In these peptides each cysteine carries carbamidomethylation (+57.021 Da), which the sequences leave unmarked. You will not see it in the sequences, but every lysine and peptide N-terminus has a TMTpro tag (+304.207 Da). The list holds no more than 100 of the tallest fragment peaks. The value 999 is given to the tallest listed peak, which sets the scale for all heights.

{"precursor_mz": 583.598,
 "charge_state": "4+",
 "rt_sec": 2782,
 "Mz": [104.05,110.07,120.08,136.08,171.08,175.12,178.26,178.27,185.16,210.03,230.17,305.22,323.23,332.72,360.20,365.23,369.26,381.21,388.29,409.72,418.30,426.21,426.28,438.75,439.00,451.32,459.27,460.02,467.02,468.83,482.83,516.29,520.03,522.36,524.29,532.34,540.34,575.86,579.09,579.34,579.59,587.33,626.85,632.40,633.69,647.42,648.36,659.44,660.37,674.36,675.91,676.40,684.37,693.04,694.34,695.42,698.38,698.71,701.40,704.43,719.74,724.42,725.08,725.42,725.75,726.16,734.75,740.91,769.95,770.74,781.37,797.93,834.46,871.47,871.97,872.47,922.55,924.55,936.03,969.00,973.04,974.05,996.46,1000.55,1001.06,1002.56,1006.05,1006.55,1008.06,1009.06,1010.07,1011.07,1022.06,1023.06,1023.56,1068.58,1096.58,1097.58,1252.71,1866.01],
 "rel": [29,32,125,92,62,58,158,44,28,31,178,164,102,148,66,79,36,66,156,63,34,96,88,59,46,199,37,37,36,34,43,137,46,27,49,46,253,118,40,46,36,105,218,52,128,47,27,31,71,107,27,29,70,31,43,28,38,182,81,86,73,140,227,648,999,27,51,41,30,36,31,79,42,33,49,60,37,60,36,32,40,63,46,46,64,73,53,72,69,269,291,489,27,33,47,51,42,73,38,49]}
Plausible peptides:
1. KNIDALSGMEGRK, confident, 99%
Calculated mass: 2330.3562 Da | Explained intensity: 22% | Backbone bonds with an ion: 11 of 12 | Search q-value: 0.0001 | Protein: Troponin I, cardiac muscle (Tnni3, P48787) | Organism: Mus musculus | Precursor neutral mass: 2330.363 Da | Order not shown by the fragments: G11-R12
What each peak is: [(104.05, "imm M"), (305.22, "whole tag"), (332.72, "y3^2"), (369.26, "b1^2"), (426.28, "b2^2"), (451.32, "y1"), (482.83, "b3^2"), (540.34, "b4^2"), (575.86, "b5^2"), (579.09, "precursor-18^4"), (579.34, "precursor-17^4"), (579.59, "precursor-17^4 isotope"), (626.85, "y9^2"), (632.40, "b6^2"), (647.42, "y3-17"), (675.91, "b7^2"), (684.37, "y10^2"), (695.42, "b8-18^2"), (704.43, "b8^2"), (740.91, "y11^2"), (769.95, "b9^2"), (797.93, "y12^2"), (834.46, "b10^2"), (1068.58, "y7"), (1252.71, "y9")]

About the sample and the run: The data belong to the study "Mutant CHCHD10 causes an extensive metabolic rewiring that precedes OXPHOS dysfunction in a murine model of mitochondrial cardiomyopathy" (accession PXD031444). Species of origin: Mus musculus. Conditions of this sample: material: heart. Digestion protease: trypsin. Tandem mass spectra were obtained on Orbitrap Fusion Lumos by means of HCD fragmentation.